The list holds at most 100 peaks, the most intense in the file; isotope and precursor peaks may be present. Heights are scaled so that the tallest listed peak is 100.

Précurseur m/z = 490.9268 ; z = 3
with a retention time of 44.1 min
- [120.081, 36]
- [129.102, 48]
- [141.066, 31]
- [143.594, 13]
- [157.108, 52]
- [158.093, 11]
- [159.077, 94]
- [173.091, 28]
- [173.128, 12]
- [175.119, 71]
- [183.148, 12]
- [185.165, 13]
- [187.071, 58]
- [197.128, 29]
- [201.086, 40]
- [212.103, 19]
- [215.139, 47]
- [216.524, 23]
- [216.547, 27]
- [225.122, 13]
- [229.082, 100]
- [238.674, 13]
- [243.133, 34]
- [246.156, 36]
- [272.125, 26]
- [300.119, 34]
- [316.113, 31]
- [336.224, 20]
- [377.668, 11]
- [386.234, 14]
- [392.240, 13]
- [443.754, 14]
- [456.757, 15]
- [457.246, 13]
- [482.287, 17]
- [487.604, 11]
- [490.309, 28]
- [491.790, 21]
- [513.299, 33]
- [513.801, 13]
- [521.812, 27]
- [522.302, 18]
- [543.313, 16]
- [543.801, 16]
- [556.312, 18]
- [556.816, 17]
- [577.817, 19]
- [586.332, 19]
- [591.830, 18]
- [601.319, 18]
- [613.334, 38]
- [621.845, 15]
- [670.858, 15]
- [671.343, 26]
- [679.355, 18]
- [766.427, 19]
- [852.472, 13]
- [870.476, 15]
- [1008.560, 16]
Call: [+42.0106]-ADAELEEIRRAR
Conf.: 0.99
Molecular formula: C60H103N21O22 | Calculated mass: 1469.7587 Da | Backbone bonds with an ion: 7 of 11 | Neutral mass: 1469.759 Da | Order not shown by the fragments: L5-E7, I8-R10
Interpreted peaks: 175.12 -> y1+, 246.16 -> y2+, 336.22 -> y5++, 521.81 -> y8++, 586.33 -> y9++, 621.85 -> y10++, 679.36 -> y11++, 229.08 -> b2+, 300.12 -> b3+, 157.11 -> y1-H2O+, 158.09 -> y1-NH3+, 392.24 -> y6-NH3++, 456.76 -> y7-NH3++, 513.30 -> y8-NH3++, 577.82 -> y9-NH3++, 613.33 -> y10-NH3++, 670.86 -> y11-NH3++, 201.09 -> a2+, 272.13 -> a3+, 316.11 -> internal DAE, 513.80 -> y8-NH3++ M+1

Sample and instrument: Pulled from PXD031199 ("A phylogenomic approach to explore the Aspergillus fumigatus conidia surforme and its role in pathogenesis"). The sample: material: conidial surface peptides (trypsin shaving); medium: potato dextrose agar. The peptides come from proteins digested with trypsin. The experiment used Q Exactive HF as its mass spectrometer.